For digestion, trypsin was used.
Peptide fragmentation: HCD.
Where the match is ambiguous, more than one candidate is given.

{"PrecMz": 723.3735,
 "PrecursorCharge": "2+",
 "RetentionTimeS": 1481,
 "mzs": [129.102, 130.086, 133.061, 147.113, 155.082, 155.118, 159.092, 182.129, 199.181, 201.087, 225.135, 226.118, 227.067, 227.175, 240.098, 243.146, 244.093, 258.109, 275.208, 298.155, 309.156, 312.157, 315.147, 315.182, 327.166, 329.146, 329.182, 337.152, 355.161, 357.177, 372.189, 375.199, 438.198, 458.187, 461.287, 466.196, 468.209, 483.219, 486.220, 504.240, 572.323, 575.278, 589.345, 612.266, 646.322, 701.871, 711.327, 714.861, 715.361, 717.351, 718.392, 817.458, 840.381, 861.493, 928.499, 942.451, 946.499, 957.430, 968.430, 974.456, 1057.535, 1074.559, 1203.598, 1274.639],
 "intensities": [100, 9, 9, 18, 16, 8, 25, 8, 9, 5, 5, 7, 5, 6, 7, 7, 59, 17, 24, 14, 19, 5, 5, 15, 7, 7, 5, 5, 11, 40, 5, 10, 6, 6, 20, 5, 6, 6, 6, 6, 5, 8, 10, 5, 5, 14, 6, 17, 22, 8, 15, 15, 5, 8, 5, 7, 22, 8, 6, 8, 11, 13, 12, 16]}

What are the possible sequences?
(carb)-KAEQEVEQWKK
ID confidence: near certain

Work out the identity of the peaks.
129.102 is y(1)-H2O; 130.086 is y(1)-NH3; 147.113 is y(1); 159.092 is imm(W); 225.135 is b(2)-H2O; 226.118 is b(2)-NH3; 243.146 is b(2); 275.208 is y(2); 315.147 is b(5)^2+; 329.146 is internal AEQ; 355.161 is b(3)-NH3; 357.177 is internal QEV; 372.189 is b(3); 458.187 is internal AEQE; 461.287 is y(3); 483.219 is b(4)-NH3; 486.220 is internal EQEV; 572.323 is y(4)-NH3; 589.345 is y(4); 612.266 is b(5)-NH3; 711.327 is b(6)-NH3; 714.861 is p-NH3^2+; 715.361 is p-NH3^2+ iso1; 718.392 is y(5); 817.458 is y(6); 840.381 is b(7)-NH3; 946.499 is y(7); 968.430 is b(8)-NH3; 1057.535 is y(8)-NH3; 1074.559 is y(8); 1203.598 is y(9); 1274.639 is y(10)

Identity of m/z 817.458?
m/z 817.458 corresponds to y(6), i.e. the last 6 residues (VEQWKK), charge 1+.

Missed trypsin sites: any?
The number of missed sites is 2: after K1 and K10.